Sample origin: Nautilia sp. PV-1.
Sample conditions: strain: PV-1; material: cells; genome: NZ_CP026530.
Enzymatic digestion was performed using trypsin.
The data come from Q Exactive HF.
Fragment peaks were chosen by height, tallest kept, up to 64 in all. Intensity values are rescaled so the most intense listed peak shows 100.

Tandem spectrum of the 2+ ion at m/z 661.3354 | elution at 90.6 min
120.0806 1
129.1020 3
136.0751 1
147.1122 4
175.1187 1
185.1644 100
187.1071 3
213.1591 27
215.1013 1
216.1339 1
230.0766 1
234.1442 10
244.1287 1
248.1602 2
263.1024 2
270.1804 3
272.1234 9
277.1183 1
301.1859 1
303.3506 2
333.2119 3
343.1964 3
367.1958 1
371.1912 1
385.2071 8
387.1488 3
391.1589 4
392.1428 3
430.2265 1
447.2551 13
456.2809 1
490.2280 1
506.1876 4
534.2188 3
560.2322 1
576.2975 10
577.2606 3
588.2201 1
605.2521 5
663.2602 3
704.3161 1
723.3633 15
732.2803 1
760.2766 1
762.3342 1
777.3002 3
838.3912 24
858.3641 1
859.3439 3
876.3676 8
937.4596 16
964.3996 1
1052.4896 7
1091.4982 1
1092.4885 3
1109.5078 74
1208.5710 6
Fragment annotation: 147.11: y1; 234.14: y2; 333.21: y3; 447.26: y4; 576.30: y5; 723.36: y6; 838.39: y7; 937.46: y8; 1052.49: y9; 1109.51: y10; 1208.57: y11; 213.16: b2; 270.18: b3; 385.21: b4; 129.10: y1-H2O; 216.13: y2-H2O; 430.23: y4-NH3; 1091.50: y10-H2O; 1092.49: y10-NH3; 367.20: b4-H2O; 185.16: a2; 187.11: internal VS; 215.10: internal DV; 263.10: internal DF; 272.12: internal VGD; 277.12: internal FE; 371.19: internal VGDV; 387.15: internal GDVD; 391.16: internal FEN; 392.14: internal DFE; 490.23: internal FENV; 506.19: internal DFEN; 120.08: imm F
Suggested sequence: LVGDVDFENVSK (prob. 99%)
Backbone bonds with an ion: 11 of 11
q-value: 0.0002
Protein: Bifunctional protein FolD (folD, B9L952)
Protein positions: 237-248
Neutral mass: 1320.656 Da
Order taken from the database: none